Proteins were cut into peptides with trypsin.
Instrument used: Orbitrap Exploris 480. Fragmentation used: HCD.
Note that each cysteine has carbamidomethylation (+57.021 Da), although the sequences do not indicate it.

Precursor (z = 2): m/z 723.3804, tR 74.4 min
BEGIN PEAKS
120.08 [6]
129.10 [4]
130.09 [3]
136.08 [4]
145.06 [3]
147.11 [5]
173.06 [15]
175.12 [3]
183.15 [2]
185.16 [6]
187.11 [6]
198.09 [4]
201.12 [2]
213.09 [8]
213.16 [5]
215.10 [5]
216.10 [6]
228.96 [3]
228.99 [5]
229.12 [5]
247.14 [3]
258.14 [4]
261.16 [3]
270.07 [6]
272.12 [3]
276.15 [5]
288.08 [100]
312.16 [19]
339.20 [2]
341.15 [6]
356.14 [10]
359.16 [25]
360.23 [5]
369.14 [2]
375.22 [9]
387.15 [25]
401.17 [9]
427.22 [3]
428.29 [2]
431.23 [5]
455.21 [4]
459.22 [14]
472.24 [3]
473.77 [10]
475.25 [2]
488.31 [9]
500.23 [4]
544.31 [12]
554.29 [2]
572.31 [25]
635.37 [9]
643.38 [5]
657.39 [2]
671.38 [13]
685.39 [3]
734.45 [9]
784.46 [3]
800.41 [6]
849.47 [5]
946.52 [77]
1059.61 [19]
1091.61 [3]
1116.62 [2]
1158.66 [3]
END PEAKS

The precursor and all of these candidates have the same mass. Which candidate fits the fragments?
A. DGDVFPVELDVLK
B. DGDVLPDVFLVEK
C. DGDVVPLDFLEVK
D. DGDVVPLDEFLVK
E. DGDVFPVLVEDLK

(B)
The matched b and y ions number 6 for A, 14 for B, 9 for C, 7 for D and 7 for E.

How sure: 0.99
Peaks accounted for: 147.11: y1 | 276.15: y2 | 375.22: y3 | 488.31: y4 | 635.37: y5 | 734.45: y6 | 849.47: y7 | 946.52: y8 | 473.77: y8++ | 1059.61: y9 | 173.06: b2 | 288.08: b3 | 387.15: b4 | 500.23: b5 | 129.10: y1-H2O | 130.09: y1-NH3 | 258.14: y2-H2O | 270.07: b3-H2O | 369.14: b4-H2O | 145.06: a2 | 359.16: a4 | 472.24: a5 | 185.16: int. VL-CO | 187.11: int. DV-CO | 201.12: int. VE-CO | 213.09: int. PD | 213.16: int. VL | 215.10: int. DV | 229.12: int. VE | 247.14: int. VF | 261.16: int. FL | 272.12: int. GDV | 312.16: int. PDV | 360.23: int. VFL | 459.22: int. PDVF | 475.25: int. DVFL | 572.31: int. PDVFL | 671.38: int. PDVFLV | 120.08: imm F